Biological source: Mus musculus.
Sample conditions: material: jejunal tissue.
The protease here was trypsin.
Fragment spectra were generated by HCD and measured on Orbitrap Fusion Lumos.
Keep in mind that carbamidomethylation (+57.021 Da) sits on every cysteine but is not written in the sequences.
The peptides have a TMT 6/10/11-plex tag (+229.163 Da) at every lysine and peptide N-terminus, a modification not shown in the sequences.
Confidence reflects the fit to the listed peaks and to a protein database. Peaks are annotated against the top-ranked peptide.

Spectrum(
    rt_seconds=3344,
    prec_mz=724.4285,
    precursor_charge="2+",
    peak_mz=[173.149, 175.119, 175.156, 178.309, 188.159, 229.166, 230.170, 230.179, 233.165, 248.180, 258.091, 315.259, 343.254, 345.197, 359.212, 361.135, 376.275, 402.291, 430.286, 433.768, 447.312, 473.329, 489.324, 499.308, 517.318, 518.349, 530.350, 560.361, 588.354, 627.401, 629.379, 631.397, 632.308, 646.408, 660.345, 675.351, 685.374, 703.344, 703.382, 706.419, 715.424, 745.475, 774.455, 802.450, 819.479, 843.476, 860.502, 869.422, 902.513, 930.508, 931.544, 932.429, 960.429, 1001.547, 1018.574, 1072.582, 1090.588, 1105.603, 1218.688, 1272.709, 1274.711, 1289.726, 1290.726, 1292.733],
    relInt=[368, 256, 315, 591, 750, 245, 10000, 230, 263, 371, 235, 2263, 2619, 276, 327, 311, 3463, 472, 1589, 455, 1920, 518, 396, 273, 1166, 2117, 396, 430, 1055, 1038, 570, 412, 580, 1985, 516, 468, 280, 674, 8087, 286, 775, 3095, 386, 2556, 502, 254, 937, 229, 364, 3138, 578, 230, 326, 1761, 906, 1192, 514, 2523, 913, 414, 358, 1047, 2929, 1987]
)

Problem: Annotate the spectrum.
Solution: 376.275 is y1 +K, 447.312 is y2 +A, 518.349 is y3 +A, 646.408 is y4 +Q, 745.475 is y5 +V, 860.502 is y6 +D, 931.544 is y7 +A, 1018.574 is y8 +S, 1105.603 is y9 +S, 343.254 is b1 +L, 430.286 is b2 +S, 517.318 is b3 +S, 588.354 is b4 +A, 703.382 is b5 +D, 802.450 is b6 +V, 930.508 is b7 +Q, 1001.547 is b8 +A, 1072.582 is b9 +A, 629.379 is y4-NH3, 843.476 is y6-NH3, 499.308 is b3-H2O, 685.374 is b5-H2O, 315.259 is a1, 402.291 is a2, 489.324 is a3, 560.361 is a4, 774.455 is a6, 902.513 is a7, 715.424 is parent-H2O^2, 361.135 is internal-SSAD, 230.170 is tag ion

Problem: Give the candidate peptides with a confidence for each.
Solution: LSSADVQAAK, probability 0.99

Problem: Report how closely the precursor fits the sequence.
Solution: Expected m/z 724.4297; deviation -1.6 ppm.

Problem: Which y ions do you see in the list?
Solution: y1, y2, y3, y4, y5, y6, y7, y8 and y9.